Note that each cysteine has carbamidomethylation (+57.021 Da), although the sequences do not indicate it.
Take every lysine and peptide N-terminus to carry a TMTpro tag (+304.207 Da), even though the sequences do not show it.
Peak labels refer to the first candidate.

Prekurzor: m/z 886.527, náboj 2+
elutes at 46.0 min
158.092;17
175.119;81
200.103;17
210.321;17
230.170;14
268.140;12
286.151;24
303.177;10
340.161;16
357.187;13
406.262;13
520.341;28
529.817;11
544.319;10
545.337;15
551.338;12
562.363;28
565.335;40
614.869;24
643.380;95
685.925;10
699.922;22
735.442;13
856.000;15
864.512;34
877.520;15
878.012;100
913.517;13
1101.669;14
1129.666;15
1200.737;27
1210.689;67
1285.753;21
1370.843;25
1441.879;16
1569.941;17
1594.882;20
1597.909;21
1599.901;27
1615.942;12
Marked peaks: y1 175.119 | y2 303.177 | y5 544.319 | y10 913.517 | y13 1210.689 | b1 406.262 | b2 562.363 | b8²⁺ 529.817 | b9 1129.666 | b9²⁺ 565.335 | b10²⁺ 614.869 | b11 1285.753 | b12²⁺ 699.922 | b13²⁺ 735.442 | y1-NH3 158.092 | y2-NH3 286.151 | y3-NH3 357.187 | b2-NH3 545.337 | a9 1101.669 | p-H2O²⁺ 877.520 | p-NH3²⁺ 878.012 | AQ internal 200.103
Top candidate: TRPTVAAGAVGLAQR
ID confidence: 99%
Elemental formula: C70[13C]7H135N23[15N]2O22; Theoretical neutral mass: 1771.0389 Da; Intensity explained: 58%; Cleavages seen: 10 of 14; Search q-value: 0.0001; Protein's organism: Rattus norvegicus; Residues whose order the peaks leave open: P3-V5, A6-G8

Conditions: Sample organism: Rattus norvegicus. Male Wistar rats were fed the direct thyroid toxicant propylthiouracil or the indirect toxicant phenytoin at two doses for 2 or 4 weeks, or 4 weeks plus 2 weeks recovery, with vehicle-diet controls, to study thyroid toxicity by multi-omics. Liver and thyroid proteomes were measured in TMTpro 16-plex mixes, each combining treatment groups, controls and a pooled reference. The runs here are the two fractions of one liver TMT mix. Peptides were produced with trypsin as the protease. The fragmentation method was HCD, and the measurements were made on Q Exactive HF.